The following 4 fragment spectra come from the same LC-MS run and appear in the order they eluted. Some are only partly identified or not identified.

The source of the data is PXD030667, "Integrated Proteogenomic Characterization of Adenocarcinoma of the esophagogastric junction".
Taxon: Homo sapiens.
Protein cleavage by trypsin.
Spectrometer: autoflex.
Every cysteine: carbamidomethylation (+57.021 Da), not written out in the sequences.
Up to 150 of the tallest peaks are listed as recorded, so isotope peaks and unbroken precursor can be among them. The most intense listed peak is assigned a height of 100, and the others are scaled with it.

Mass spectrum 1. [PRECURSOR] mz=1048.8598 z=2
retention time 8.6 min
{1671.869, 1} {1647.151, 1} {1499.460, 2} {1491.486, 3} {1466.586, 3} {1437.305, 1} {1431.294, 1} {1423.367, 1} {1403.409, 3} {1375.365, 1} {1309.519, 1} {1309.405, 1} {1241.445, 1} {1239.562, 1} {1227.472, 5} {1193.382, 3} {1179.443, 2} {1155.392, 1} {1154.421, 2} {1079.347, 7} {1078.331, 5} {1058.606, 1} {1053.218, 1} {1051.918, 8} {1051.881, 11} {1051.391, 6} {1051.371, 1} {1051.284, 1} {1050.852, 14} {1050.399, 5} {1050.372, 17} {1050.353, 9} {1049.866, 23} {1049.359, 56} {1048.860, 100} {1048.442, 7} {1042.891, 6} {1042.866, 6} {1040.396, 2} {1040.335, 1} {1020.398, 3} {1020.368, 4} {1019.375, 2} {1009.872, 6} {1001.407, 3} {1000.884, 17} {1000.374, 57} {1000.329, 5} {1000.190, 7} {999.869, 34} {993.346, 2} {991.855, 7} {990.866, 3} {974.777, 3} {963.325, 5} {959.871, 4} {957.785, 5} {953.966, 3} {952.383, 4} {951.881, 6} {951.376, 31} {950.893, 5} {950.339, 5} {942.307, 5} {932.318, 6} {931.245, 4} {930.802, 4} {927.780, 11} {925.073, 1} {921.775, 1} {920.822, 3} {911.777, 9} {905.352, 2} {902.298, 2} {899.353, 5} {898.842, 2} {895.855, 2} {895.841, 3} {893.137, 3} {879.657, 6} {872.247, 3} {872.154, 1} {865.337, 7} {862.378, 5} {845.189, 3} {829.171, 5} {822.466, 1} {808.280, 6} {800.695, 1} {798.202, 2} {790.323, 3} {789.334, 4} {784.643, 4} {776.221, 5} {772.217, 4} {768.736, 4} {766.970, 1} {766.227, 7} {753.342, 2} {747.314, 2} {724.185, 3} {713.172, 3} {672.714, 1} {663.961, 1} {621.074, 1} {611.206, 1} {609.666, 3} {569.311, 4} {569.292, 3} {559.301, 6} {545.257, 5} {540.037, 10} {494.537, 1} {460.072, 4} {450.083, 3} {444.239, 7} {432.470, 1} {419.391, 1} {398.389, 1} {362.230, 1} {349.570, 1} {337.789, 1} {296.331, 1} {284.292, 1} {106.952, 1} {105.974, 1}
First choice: KKQDS[+79.9663]S[+79.9663]DEDDDDDEAPK
Confidence: high, 90%
PTMs: phosphorylation on S5 and phosphorylation on S6; Chemical formula: C75H119N21O45P2; Backbone bonds with an ion: 4 of 16; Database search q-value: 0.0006; Protein match: Chromodomain-helicase-DNA-binding protein 2 (CHD2, O14647); Position in protein: 203-219; Measured neutral mass: 2095.705 Da
Peak assignments: 1048.860 -> prec++ | 1000.374 -> prec-H3PO4++ isotope | 1049.359 -> prec++ isotope | 999.869 -> prec-H3PO4++ | 1049.866 -> prec++ 2nd isotope | 1000.884 -> prec-H3PO4++ 2nd isotope | 1050.372 -> prec++ 3rd isotope | 911.777 -> y15-H2O++ | 1050.353 -> a8 | 444.239 -> y4 | 1078.331 -> b8 | 789.334 -> y7 | 569.311 -> b5-H3PO4 | 1193.382 -> b9 | 1499.460 -> y13-H3PO4 | 1019.375 -> y9 | 1040.335 -> prec-NH3++

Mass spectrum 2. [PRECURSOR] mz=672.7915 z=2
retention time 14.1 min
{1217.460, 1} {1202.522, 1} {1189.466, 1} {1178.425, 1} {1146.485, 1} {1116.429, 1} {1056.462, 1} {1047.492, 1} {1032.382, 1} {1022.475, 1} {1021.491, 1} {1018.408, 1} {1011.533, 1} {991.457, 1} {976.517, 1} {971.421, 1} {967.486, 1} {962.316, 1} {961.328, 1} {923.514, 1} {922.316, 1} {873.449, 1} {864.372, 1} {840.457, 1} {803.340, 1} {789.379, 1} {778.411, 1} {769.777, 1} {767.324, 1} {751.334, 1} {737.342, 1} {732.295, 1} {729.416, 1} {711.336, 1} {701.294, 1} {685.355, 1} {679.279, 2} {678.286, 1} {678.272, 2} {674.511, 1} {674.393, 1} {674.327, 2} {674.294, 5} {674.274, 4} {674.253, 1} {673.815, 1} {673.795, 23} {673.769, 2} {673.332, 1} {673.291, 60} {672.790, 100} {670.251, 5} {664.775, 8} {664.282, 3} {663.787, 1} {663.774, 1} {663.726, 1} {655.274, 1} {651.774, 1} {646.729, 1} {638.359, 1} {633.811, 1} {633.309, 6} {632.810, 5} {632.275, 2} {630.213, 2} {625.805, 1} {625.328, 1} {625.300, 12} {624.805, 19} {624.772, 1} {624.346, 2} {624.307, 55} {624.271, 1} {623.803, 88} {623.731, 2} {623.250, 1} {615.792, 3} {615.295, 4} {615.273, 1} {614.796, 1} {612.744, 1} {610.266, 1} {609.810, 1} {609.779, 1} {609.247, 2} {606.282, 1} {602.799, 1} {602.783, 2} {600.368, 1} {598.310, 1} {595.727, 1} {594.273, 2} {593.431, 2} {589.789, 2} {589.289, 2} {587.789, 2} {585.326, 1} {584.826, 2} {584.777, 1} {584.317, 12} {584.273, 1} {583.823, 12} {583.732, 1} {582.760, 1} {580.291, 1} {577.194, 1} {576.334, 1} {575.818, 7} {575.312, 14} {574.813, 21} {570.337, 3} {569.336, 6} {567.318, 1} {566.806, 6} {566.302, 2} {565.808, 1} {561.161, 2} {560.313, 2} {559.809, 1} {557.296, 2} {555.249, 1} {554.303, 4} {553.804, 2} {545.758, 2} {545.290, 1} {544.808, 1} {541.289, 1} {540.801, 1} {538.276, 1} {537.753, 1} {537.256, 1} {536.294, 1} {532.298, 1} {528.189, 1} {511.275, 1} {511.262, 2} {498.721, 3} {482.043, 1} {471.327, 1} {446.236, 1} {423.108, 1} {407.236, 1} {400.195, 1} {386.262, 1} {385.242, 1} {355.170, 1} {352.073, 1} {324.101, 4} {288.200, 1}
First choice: S[+79.9663]RERS[+79.9663]PSPLR
Confidence: high, 95%
Alternative assignments: S[+79.9663]RERSPS[+79.9663]PLR (very low, 5%)
PTMs: phosphorylation on S1 and phosphorylation on S5; Chemical formula: C48H87N19O22P2; Backbone bonds with an ion: 5 of 9; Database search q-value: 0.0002; Protein match: Calcium-regulated heat-stable protein 1 (CARHSP1, Q9Y2V2); Position in protein: 26-35; Measured neutral mass: 1343.568 Da
Peak assignments (best match): 672.790 -> prec++ | 623.803 -> prec-H3PO4++ | 673.291 -> prec++ isotope | 624.307 -> prec-H3PO4++ isotope | 673.795 -> prec++ 2nd isotope | 624.805 -> prec-H3PO4++ 2nd isotope | 569.336 -> y5 | 324.101 -> b2 | 664.282 -> prec-NH3++ | 570.337 -> y5 isotope | 589.289 -> y9++ | 678.272 -> b5-H3PO4 | 609.247 -> b4 | 679.279 -> b5-H3PO4 isotope | 589.789 -> y9++ isotope | 663.787 -> prec-H2O++ | 511.275 -> b4-H3PO4 | 638.359 -> y6-H3PO4 | 1021.491 -> y8 | 288.200 -> y2 | 355.170 -> b3-H3PO4 | 580.291 -> y9-H2O++ | 923.514 -> y8-H3PO4

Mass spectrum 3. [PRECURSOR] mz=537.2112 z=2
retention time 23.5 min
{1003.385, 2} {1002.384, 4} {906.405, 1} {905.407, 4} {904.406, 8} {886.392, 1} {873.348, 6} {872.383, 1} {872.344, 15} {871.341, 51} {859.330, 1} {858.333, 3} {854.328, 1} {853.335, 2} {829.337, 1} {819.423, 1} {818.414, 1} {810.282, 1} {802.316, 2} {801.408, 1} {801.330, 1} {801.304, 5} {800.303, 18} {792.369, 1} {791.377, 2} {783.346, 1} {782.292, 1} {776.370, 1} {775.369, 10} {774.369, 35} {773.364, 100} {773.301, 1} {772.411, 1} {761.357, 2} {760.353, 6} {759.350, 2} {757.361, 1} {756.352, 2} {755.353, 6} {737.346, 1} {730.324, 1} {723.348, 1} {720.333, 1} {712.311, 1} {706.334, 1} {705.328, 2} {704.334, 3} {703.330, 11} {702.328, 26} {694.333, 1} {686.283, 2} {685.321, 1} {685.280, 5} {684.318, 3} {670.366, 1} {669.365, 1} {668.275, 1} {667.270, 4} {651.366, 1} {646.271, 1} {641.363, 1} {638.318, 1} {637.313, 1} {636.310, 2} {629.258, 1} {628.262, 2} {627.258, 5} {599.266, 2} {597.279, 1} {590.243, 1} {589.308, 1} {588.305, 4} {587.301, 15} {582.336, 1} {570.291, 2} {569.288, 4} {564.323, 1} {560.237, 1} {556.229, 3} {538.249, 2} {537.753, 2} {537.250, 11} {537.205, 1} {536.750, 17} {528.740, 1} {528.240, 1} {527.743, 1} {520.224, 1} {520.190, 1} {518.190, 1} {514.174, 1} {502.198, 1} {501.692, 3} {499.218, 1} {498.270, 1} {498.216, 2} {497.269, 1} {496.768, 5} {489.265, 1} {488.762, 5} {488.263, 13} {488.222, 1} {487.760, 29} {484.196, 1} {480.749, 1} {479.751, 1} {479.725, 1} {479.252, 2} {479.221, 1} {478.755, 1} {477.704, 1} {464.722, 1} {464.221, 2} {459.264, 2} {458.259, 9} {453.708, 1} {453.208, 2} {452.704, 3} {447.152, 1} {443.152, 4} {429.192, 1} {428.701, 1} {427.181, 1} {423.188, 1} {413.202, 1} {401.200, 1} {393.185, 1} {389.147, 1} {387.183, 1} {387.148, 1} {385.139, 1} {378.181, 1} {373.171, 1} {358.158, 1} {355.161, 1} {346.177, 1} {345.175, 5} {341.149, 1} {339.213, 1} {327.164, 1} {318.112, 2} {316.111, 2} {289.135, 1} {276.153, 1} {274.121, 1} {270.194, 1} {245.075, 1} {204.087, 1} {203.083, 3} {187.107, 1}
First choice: AMADELS[+79.9663]EK
Confidence: very high, 99%
PTMs: phosphorylation on S7; Chemical formula: C40H69N10O20PS; Backbone bonds with an ion: 7 of 8; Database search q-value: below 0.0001; Protein match: Caveolin-1 (CAV1, Q03135); Position in protein: 31-39; Measured neutral mass: 1072.408 Da
Peak assignments: 773.364 -> y7-H3PO4 | 871.341 -> y7 | 774.369 -> y7-H3PO4 isotope | 702.328 -> y6-H3PO4 | 800.303 -> y6 | 587.301 -> y5-H3PO4 | 872.344 -> y7 isotope | 703.330 -> y6-H3PO4 isotope | 775.369 -> y7-H3PO4 2nd isotope | 458.259 -> y4-H3PO4 | 904.406 -> y8-H3PO4 | 873.348 -> y7 2nd isotope | 685.280 -> y5 | 345.175 -> y3-H3PO4 | 801.304 -> y6 isotope | 443.152 -> y3 | 1002.384 -> y8 | 667.270 -> y5-H2O | 905.407 -> y8-H3PO4 isotope | 588.305 -> y5-H3PO4 isotope | 452.704 -> y8-H3PO4++ | 556.229 -> y4 | 203.083 -> b2 | 501.692 -> y8++ | 704.334 -> y6-H3PO4 2nd isotope | 459.264 -> y4-H3PO4 isotope | 853.335 -> y7-H2O | 318.112 -> internal-MAD | 686.283 -> y5 isotope | 316.111 -> internal-ADE | 453.208 -> y8-H3PO4++ isotope | 1003.385 -> y8 isotope | 589.308 -> y5-H3PO4 2nd isotope | 274.121 -> b3 | 906.405 -> y8-H3PO4 2nd isotope | 389.147 -> b4 | 782.292 -> y6-H2O | 776.370 -> y7-H3PO4 3rd isotope | 276.153 -> y2 | 453.708 -> y8-H3PO4++ 2nd isotope | 447.152 -> internal-MADE | 668.275 -> y5-H2O isotope | 518.190 -> b5 | 488.222 -> prec-H3PO4++ | 854.328 -> y7-NH3 | 358.158 -> internal-DEL | 245.075 -> internal-DE | 387.183 -> y7-H3PO4++ | 829.337 -> b8-H3PO4 | 346.177 -> y3-H3PO4 isotope | 204.087 -> b2 isotope | 502.198 -> y8++ isotope

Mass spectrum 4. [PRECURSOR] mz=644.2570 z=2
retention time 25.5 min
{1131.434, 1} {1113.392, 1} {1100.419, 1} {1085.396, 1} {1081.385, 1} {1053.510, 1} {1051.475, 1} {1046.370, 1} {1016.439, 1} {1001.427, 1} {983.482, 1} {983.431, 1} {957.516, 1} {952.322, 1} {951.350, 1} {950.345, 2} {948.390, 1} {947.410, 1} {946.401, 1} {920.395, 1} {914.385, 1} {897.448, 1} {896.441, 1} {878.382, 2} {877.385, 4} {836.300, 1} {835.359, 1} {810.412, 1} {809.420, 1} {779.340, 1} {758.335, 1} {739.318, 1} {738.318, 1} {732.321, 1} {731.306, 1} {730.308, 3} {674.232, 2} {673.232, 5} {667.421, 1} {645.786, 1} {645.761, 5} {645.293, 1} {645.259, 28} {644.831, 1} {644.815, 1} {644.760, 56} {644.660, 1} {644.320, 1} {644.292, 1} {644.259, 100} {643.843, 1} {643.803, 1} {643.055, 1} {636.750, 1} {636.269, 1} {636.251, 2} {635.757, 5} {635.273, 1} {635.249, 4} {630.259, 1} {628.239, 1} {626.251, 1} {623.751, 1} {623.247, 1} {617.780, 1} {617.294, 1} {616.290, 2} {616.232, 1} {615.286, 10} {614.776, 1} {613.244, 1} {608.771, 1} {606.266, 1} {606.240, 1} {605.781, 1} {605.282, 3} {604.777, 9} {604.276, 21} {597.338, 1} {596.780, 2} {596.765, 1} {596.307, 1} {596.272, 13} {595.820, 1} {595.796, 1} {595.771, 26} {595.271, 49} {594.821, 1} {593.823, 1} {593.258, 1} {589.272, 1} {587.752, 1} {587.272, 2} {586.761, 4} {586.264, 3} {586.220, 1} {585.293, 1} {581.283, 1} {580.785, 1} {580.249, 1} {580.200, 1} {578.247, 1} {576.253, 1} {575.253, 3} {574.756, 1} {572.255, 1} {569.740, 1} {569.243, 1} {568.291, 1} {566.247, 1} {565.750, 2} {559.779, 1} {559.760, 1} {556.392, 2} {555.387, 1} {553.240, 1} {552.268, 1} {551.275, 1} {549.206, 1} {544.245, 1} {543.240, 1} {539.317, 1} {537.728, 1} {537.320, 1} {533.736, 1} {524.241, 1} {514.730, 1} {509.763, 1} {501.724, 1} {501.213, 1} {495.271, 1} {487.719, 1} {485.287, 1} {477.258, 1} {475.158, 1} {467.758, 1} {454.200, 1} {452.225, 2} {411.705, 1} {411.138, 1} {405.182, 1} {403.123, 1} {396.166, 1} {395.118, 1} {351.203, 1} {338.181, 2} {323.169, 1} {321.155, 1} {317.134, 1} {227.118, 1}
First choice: SRS[+79.9663]FDYNYR
Confidence: moderate, 75%
Alternative assignments: S[+79.9663]RSFDYNYR (very low, 20%)
Protein match: Serine/arginine-rich splicing factor 10 (SRSF10, O75494); Position in protein: 131-139; Measured neutral mass: 1286.499 Da
Peak assignments (best match): 644.259 -> prec++ | 595.271 -> prec-H3PO4++ | 595.771 -> prec-H3PO4++ isotope | 596.272 -> prec-H3PO4++ 2nd isotope | 615.286 -> y4 | 635.757 -> prec-NH3++ | 673.232 -> b5 | 877.385 -> y6 | 635.249 -> prec-H2O++ | 575.253 -> b5-H3PO4 | 730.308 -> y5 | 878.382 -> y6 isotope | 674.232 -> b5 isotope | 616.290 -> y4 isotope | 338.181 -> y2 | 452.225 -> y3 | 950.345 -> b7 | 227.118 -> b2-NH3 | 617.294 -> y4 2nd isotope | 946.401 -> y7-H3PO4 | 411.138 -> b3 | 321.155 -> y2-NH3 | 947.410 -> y7-H3PO4 isotope | 951.350 -> b7 isotope | 1113.392 -> b8 | 576.253 -> b5-H3PO4 isotope | 836.300 -> b6 | 738.318 -> b6-H3PO4 | 731.306 -> y5 isotope